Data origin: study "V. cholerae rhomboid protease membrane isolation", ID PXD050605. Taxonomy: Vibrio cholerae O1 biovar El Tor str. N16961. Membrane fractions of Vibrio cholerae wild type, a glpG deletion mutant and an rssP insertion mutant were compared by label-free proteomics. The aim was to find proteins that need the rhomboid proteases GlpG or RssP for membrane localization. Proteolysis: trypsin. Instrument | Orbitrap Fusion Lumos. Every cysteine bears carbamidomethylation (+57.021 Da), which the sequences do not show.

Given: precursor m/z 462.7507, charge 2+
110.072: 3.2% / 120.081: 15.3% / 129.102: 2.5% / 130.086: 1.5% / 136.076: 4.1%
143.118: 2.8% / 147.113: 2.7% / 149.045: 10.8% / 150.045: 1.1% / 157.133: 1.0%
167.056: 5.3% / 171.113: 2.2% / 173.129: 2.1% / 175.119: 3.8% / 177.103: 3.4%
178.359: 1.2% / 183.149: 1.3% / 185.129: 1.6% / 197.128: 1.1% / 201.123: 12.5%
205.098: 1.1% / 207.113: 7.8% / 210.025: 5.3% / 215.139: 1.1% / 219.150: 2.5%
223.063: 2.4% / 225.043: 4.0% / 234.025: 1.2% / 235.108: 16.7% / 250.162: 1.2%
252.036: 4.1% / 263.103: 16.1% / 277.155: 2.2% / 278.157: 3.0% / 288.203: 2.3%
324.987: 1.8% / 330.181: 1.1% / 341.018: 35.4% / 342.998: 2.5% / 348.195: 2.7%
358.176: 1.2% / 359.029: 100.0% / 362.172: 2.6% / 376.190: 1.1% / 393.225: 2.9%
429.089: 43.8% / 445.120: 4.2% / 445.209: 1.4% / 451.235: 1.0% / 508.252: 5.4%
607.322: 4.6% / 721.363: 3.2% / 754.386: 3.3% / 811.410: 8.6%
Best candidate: LGFVDFAR [strong, 90%]
Mass error: +0.4 ppm
Explained intensity: 13%
Backbone bonds with an ion: 6 of 7
Protein's organism: Vibrio cholerae
Observed mass: 923.487 Da
Residues the ladder does not order: F6-A7
Fragment assignments:
110.072: 3.2% [?] / 120.081: 15.3% [Imm-F] / 129.102: 2.5% [?] / 130.086: 1.5% [?] / 136.076: 4.1% [?]
143.118: 2.8% [a2] / 147.113: 2.7% [?] / 149.045: 10.8% [?] / 150.045: 1.1% [?] / 157.133: 1.0% [?]
167.056: 5.3% [?] / 171.113: 2.2% [b2] / 173.129: 2.1% [?] / 175.119: 3.8% [y1] / 177.103: 3.4% [?]
178.359: 1.2% [?] / 183.149: 1.3% [?] / 185.129: 1.6% [?] / 197.128: 1.1% [?] / 201.123: 12.5% [?]
205.098: 1.1% [?] / 207.113: 7.8% [?] / 210.025: 5.3% [?] / 215.139: 1.1% [?] / 219.150: 2.5% [?]
223.063: 2.4% [?] / 225.043: 4.0% [?] / 234.025: 1.2% [?] / 235.108: 16.7% [?] / 250.162: 1.2% [?]
252.036: 4.1% [?] / 263.103: 16.1% [?] / 277.155: 2.2% [?] / 278.157: 3.0% [?] / 288.203: 2.3% [?]
324.987: 1.8% [?] / 330.181: 1.1% [?] / 341.018: 35.4% [?] / 342.998: 2.5% [?] / 348.195: 2.7% [?]
358.176: 1.2% [?] / 359.029: 100.0% [?] / 362.172: 2.6% [?] / 376.190: 1.1% [?] / 393.225: 2.9% [y3]
429.089: 43.8% [?] / 445.120: 4.2% [?] / 445.209: 1.4% [?] / 451.235: 1.0% [?] / 508.252: 5.4% [y4]
607.322: 4.6% [y5] / 721.363: 3.2% [?] / 754.386: 3.3% [y6] / 811.410: 8.6% [y7]